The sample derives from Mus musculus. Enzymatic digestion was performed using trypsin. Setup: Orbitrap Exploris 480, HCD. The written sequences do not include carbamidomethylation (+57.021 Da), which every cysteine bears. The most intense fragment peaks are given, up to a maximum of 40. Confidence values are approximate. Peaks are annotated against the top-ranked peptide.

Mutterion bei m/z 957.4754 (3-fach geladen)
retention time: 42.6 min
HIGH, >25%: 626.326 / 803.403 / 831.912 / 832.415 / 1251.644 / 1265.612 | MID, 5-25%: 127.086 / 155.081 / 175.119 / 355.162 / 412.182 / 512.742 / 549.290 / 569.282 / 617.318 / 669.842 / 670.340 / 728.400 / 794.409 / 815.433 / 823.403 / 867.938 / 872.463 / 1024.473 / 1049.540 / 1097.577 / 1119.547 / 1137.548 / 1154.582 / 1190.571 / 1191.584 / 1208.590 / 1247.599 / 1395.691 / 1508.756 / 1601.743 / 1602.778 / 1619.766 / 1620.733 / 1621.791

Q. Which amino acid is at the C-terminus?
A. Arginine, i.e. R.

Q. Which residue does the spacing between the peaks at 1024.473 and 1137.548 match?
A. The observed gap, 113.075, agrees with the residue mass of leucine or isoleucine (L/I), 113.084.

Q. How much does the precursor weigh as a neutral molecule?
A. Multiplying (m/z − 1.00728) by 3 gives a neutral mass of 2869.404 Da.

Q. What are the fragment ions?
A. {"y_1": 175.119, "y_7": 728.400, "y_8": 815.433, "y_9": 872.463, "y_11": 1097.577, "y_11++": 549.290, "y_12": 1154.582, "y_13": 1251.644, "y_13++": 626.326, "y_14++": 669.842, "y_15": 1395.691, "y_16": 1508.756, "y_17++": 803.403, "y_18++": 831.912, "y_23++": 1049.540, "b_2": 155.081, "b_13": 1024.473, "b_14": 1137.548, "b_15": 1208.590, "b_16": 1265.612, "b_20": 1619.766, "y_12-NH3++": 569.282, "y_13-H2O++": 617.318, "y_17-H2O++": 794.409, "y_18-NH3++": 823.403, "y_27-H2O++": 1191.584, "b_14-H2O": 1119.547, "b_15-H2O": 1190.571, "b_16-H2O": 1247.599, "b_20-H2O": 1601.743, "a_2": 127.086, "int(PP[Oxidation]GS)": 355.162, "int(P[Oxidation]GSPG)": 412.182, "y_14++ M+1": 670.340, "y_18++ M+1": 832.415}

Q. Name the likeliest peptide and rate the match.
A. GPTGSAGTSGPPGLAGPP[Oxidation]GSPGPQGSTGPQGIR (strong, 90%)

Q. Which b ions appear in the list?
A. b2, b13, b14, b15, b16 and b20.

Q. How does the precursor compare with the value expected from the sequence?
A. m/z calculated: 957.4724. Resulting error: +3.1 ppm.

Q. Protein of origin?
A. Collagen alpha-2(V) chain (Col5a2, Q3U962), residues 430 to 462.

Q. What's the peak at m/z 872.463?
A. The m/z 872.463 peak is y_9, meaning the last 9 residues (GSTGPQGIR), charge 1+.